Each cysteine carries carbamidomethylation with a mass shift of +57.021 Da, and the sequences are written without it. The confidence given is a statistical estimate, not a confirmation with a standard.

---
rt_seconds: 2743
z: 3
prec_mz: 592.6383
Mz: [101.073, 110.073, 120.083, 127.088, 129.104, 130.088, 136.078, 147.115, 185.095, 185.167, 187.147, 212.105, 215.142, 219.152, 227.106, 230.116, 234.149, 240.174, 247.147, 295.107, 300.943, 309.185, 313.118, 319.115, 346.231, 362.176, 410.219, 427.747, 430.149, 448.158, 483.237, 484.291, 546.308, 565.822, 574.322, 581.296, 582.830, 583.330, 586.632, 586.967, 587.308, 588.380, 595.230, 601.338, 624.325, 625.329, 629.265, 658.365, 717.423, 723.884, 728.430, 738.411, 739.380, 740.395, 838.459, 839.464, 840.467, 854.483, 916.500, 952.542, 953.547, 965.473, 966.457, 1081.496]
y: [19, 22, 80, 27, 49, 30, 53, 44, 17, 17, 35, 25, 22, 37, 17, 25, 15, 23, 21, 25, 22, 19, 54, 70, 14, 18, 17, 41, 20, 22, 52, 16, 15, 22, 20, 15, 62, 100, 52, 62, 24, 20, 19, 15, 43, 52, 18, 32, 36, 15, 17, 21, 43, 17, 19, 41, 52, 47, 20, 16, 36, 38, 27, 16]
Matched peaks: {"a1": 101.073, "imm. H": 110.073, "y1-H2O": 129.104, "y1-NH3": 130.088, "imm. Y": 136.078, "y1": 147.115, "b3-NH3": 313.118, "y8++": 427.747, "y9++": 484.291, "y10++": 565.822, "p-H2O+++": 586.632, "p-NH3+++": 586.967, "y6": 588.380, "y11++": 601.338, "y12++": 658.365, "y7": 717.423, "y13++": 723.884, "y8": 854.483}
Best candidate: QSNMNAYIHESIAGIK [very high]
Molecular formula: C76H122N22O25S; Monoisotopic mass: 1774.8672 Da; Mass error: +14.5 ppm; Matched intensity: 31%; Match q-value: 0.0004; Measured neutral mass: 1774.893 Da

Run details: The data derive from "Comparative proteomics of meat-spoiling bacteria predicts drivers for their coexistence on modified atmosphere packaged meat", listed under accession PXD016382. Conditions of this sample: material: bacterial cells; medium: meat simulation medium; time: exponential growth phase. The protein sample was treated with trypsin for digestion. How were the spectra acquired? On Q Exactive HF-X, using HCD.